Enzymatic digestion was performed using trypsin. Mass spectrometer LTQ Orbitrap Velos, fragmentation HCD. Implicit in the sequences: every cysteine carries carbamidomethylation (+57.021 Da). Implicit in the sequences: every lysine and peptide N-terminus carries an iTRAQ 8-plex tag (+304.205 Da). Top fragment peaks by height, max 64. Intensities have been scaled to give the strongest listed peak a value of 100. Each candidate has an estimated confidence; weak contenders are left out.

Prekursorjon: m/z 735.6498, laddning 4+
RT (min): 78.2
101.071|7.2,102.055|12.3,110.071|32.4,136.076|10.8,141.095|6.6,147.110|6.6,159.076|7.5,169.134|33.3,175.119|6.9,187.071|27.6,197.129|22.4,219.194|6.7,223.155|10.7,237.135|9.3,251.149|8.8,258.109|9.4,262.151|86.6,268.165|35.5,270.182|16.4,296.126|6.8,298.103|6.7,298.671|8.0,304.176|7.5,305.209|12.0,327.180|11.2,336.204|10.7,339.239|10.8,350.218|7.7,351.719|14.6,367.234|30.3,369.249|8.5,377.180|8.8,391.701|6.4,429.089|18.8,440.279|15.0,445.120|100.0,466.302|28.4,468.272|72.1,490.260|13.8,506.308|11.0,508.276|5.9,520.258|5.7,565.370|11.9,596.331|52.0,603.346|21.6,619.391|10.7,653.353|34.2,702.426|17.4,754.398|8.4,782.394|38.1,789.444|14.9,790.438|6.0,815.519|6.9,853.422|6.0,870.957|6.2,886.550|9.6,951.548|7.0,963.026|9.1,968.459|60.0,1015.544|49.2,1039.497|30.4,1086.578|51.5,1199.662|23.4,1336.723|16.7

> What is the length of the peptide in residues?
Length: 25 residues.

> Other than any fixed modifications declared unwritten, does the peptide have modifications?
No modifications to list.

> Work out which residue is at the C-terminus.
The residue is arginine (R).

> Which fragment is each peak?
{"imm. Q": 101.071, "imm. E": 102.055, "imm. H": 110.071, "imm. Y": 136.076, "internal GE-CO": 159.076, "internal PV-CO": 169.134, "y1": 175.119, "internal GE": 187.071, "internal PV": 197.129, "internal HI-CO": 223.155, "internal VH": 237.135, "internal HI": 251.149, "internal GEA": 258.109, "y2": 262.151, "internal APV": 268.165, "internal VAV": 270.182, "tag ion": 305.209, "internal VVH": 336.204, "internal VHI": 350.218, "y6 2+": 351.719, "internal PVAV": 367.234, "internal VAVV": 369.249, "y3": 377.180, "a1": 440.279, "internal PVAVV": 466.302, "b1": 468.272, "y4": 490.260, "y9 2+": 508.276, "internal PVAVVV": 565.370, "b2": 596.331, "y5": 603.346, "b3": 653.353, "y6": 702.426, "a4": 754.398, "b4": 782.394, "y7": 789.444, "y7 isotope": 790.438, "b5": 853.422, "b14 2+": 870.957, "b16 2+": 963.026, "b6": 968.459, "y9": 1015.544, "b7": 1039.497, "y10": 1086.578, "y11": 1199.662, "y12": 1336.723}

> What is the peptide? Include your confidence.
YQGEADAPVAVVVHIAPESVLIDSR
Match probability: 0.99

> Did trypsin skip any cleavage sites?
The peptide contains none.

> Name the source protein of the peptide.
Zinc phosphodiesterase ELAC protein 2 (Elac2, Q8CGS5, Rattus norvegicus), residues 328 to 352.